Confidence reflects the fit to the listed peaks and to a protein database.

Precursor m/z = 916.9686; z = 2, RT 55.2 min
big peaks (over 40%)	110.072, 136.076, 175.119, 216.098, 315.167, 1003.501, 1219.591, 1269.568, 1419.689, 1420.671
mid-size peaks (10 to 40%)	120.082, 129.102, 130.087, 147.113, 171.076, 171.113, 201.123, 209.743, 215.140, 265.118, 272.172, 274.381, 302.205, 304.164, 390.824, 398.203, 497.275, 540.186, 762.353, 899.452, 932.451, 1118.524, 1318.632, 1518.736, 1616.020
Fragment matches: y_1 +R (175.119) | y_2 +E (304.164) | y_6 (762.353) | y_8 +GI (932.451) | y_9 +A (1003.501) | y_10 +D (1118.524) | y_11 +T (1219.591) | y_12 +V (1318.632) | y_13 +T (1419.689) | y_14 +V (1518.736) | b_3 +SGA (216.098) | b_4 +V (315.167) | b_6-H2O (497.275) | int AV (171.113) | int VT (201.123)
Matches:
1. SGAVVTVTDAGIVETEER [99%]
Calculated mass: 1831.9163 Da
Error: +3.4 ppm
Matched intensity: 52%
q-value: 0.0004
Protein's organism: Phaeodactylum tricornutum
Precursor neutral mass: 1831.923 Da
Order taken from the database: S1-A3, G11-I12, V13-E16

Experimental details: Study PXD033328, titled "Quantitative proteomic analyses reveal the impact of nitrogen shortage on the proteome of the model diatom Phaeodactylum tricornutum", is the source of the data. In terms of species, the sample is from Phaeodactylum tricornutum. Digest: trypsin. Instrument: Q Exactive HF, HCD.